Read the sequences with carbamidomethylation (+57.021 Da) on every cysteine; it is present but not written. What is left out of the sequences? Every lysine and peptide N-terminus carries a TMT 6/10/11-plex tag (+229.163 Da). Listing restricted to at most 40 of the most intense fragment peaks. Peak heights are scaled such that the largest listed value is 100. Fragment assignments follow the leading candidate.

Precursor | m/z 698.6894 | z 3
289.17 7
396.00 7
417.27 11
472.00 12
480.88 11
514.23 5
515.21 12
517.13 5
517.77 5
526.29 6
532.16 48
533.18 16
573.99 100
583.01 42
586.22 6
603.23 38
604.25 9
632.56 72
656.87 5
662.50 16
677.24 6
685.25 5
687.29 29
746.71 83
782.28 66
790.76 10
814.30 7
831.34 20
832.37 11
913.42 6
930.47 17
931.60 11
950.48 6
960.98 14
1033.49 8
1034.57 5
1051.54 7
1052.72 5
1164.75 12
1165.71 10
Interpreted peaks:
573.99: b8-H2O 2+
746.71: b11 2+
632.56: b9 2+
782.28: b12 2+
532.16: y4
583.01: b8 2+
603.23: y5
831.34: y7
930.47: y8
533.18: y4 13C
1164.75: b8
515.21: y4-NH3
931.60: y8 13C
417.27: y3
832.37: y7 13C
1165.71: b8 13C
604.25: y5 13C
1033.49: b7-H2O
1051.54: b7
814.30: y7-NH3
289.17: y2
586.22: y5-NH3
913.42: y8-NH3
677.24: b4
950.48: b6
526.29: b7 2+
514.23: y4-H2O
685.25: y6-NH3
1052.72: b7 13C
Candidates, best first:
1. EFGNLCTIVEVADQNR, probability 99%
Elemental formula: C86[13C]4H145N24[15N]O30S; Monoisotopic mass: 2093.0414 Da; Precursor error: +2.4 ppm; Intensity explained: 84%; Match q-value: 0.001; Protein: 60 ribosomal protein L14 (PAPYR_418, A0ABQ8UZG2); Residues: 20-35; Observed mass: 2093.046 Da

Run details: Derived from Paratrimastix pyriformis. Experimental condition: material: cells; tmt channels: differential centrifugation subcellular fractions (LOPIT). Proteins were digested with trypsin. Spectra were recorded on Orbitrap Fusion using CID fragmentation. Fragment tolerance: 0.5 m/z.